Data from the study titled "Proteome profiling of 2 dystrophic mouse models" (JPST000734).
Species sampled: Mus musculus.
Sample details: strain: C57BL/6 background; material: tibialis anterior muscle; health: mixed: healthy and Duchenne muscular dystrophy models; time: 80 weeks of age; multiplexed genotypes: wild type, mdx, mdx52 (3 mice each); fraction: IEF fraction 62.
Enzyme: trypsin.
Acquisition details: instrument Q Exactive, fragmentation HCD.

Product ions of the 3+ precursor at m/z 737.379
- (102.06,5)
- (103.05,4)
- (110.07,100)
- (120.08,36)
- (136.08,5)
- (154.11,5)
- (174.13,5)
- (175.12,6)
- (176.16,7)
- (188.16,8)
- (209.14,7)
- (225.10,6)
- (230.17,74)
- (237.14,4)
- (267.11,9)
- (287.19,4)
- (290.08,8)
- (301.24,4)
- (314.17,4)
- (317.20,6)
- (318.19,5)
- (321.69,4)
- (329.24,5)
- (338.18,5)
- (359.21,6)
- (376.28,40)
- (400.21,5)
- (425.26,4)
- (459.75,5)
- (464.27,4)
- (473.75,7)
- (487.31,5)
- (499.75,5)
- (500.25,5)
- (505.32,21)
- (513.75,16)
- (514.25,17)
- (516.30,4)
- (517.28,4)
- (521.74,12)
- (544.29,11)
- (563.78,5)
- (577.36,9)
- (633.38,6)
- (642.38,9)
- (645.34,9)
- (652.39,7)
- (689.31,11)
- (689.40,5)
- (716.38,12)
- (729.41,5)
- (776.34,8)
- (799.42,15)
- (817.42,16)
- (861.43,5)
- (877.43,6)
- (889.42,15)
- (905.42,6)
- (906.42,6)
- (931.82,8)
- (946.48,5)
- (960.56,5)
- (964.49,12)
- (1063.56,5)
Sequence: no reliable match
Measured neutral mass: 2209.115 Da